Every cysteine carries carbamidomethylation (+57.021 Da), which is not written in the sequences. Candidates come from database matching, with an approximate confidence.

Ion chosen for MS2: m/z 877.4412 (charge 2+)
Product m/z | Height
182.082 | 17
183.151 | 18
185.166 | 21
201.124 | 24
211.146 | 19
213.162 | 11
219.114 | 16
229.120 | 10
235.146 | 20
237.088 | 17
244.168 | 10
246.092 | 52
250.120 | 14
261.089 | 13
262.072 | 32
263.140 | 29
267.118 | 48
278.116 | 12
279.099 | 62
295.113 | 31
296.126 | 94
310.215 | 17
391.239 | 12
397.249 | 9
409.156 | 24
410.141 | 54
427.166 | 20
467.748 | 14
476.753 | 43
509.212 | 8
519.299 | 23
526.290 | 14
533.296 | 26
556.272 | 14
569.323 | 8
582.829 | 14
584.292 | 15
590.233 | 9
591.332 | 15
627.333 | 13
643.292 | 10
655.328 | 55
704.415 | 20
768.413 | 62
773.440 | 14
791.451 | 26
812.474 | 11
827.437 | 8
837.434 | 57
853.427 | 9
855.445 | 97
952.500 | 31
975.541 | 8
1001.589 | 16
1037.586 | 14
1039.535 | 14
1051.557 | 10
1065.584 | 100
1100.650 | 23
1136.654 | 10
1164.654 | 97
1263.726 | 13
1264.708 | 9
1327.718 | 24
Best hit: IVSM(ox)HALSPIVYMNY (prob. 0.85); IVSMH(ox)ALSPIVYMNY (prob. 0.15)
Mods: oxidation on M4
Molecular formula: C80H124N18O22S2
Precursor mass error: +5.7 ppm
Share of listed intensity explained: 83%
Cleavages seen: 11 of 14
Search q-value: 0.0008
Neutral mass: 1752.868 Da
Cleavage: one end was not made by the enzyme
Matched peaks for the first candidate: y1 = 182.082; y2 = 296.126; y3 = 427.166; y4 = 590.233; b2 = 213.162; b5 = 584.292; b6 = 655.328; b7 = 768.413; b8 = 855.445; b9 = 952.500; b9 2+ = 476.753; b10 = 1065.584; b10 2+ = 533.296; b11 = 1164.654; b11 2+ = 582.829; b12 = 1327.718; y2-H2O = 278.116; y2-NH3 = 279.099; y3-H2O = 409.156; y3-NH3 = 410.141; b6-CH4SO = 591.332; b7-CH4SO = 704.415; b8-CH4SO = 791.451; b8-H2O = 837.434; b9-H2O 2+ = 467.748; b10-CH4SO = 1001.589; b11-CH4SO = 1100.650; b12-CH4SO = 1263.726; a2 = 185.166; a6 = 627.333; a10 = 1037.586; a11 = 1136.654; internal PI-CO = 183.151; internal LS = 201.124; internal PI = 211.146; internal VY-CO = 235.146; internal MN = 246.092; internal VY = 263.140; internal YM-CO = 267.118; internal YM = 295.113; internal PIV = 310.215; internal SPIV = 397.249

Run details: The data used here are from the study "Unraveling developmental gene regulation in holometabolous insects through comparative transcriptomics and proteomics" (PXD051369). Sample organism: Bombyx mori. Conditions of this sample: material: whole animal; time: egg, freshly laid (white); stage: egg. Digestion enzyme: trypsin. Fragment spectra were generated by HCD and measured on Orbitrap Exploris 480.